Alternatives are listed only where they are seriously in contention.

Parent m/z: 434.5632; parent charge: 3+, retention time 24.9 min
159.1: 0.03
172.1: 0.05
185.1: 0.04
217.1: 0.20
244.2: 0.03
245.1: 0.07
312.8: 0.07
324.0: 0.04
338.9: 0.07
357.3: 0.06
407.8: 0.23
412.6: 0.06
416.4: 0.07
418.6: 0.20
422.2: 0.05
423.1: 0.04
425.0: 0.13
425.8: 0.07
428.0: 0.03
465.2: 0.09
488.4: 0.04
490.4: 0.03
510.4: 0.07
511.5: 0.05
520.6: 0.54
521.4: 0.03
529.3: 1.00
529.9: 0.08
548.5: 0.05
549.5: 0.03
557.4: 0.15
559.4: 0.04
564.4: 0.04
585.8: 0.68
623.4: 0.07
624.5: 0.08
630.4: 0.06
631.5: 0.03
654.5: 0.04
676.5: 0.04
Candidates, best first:
1) MIQDLHK(+8.01)QDR(+10.01) 99%
Modified residues: a heavy SILAC label on K7 and a heavy SILAC label on R10
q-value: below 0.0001
Neutral mass: 1300.668 Da
Explained peaks: y1 185.1, a2 217.1, b2 245.1, y6++ 407.8, y7++ 465.2, y8-H2O++ 520.6, y8++ 529.3, b9++ 559.4, y4 564.4, y9++ 585.8

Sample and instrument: Species sampled: Staphylococcus aureus subsp. aureus str. Newman. The proteins were cleaved with trypsin. Tandem mass spectra were obtained by CID. Low-resolution MS/MS; allow 0.5 m/z on fragment masses.